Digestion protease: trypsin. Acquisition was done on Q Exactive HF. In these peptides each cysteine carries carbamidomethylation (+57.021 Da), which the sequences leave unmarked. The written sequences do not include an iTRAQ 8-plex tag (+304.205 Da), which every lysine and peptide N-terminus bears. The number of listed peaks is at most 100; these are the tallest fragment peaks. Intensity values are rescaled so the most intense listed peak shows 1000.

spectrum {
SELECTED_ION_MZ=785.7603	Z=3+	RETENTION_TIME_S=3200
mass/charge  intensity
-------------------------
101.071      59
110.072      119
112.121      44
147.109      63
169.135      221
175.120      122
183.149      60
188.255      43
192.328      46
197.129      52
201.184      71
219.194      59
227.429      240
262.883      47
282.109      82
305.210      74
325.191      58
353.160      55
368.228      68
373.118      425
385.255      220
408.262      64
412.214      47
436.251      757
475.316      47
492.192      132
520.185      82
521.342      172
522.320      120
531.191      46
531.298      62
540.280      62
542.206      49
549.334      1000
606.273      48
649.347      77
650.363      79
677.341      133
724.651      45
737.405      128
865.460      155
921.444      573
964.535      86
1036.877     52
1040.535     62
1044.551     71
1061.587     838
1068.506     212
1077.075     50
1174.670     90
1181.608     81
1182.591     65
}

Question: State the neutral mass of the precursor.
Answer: With 1.00728 as the proton mass, (m/z − 1.00728) × 3 = 2354.259 Da.

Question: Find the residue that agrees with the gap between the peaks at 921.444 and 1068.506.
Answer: A difference of 147.062 is observed; it matches phenylalanine (F), residue mass 147.068.

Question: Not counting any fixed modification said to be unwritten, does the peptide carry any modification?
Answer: No reportable modification.

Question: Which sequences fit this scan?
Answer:
1. MIPCDFLIPVQSQHPIR	99%

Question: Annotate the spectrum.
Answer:
| m/z | ion |
|---|---|
| 549.334 | b2 |
| 1061.587 | y9 |
| 436.251 | b1 |
| 921.444 | b5 |
| 373.118 | internal PCD |
| 169.135 | internal PV-CO |
| 385.255 | y3 |
| 1068.506 | b6 |
| 521.342 | a2 |
| 865.460 | y7 |
| 737.405 | y6 |
| 175.120 | y1 |
| 522.320 | y4 |
| 110.072 | imm(H) |
| 1174.670 | y10 |
| 964.535 | y8 |
| 520.185 | internal PCDF |
| 1181.608 | b7 |
| 650.363 | y5 |
| 305.210 | intact tag |
| 1044.551 | y9-NH3 |
| 368.228 | y3-NH3 |
| 408.262 | a1 |
| 540.280 | internal PVQSQ |
| 531.298 | y9++ |
| 101.071 | imm(Q) |
| 353.160 | internal SQH |
| 197.129 | internal PV |

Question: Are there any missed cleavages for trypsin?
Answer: None present.

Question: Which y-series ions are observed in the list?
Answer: y1, y3, y4, y5, y6, y7, y8, y9 and y10.

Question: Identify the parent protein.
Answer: Glucose-6-phosphate isomerase (A0A8C2RAT8), residues 409 to 425; number of other genes with the same peptide: 7.

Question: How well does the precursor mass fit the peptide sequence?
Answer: theoretical_mz=785.7588; error=+1.9 ppm.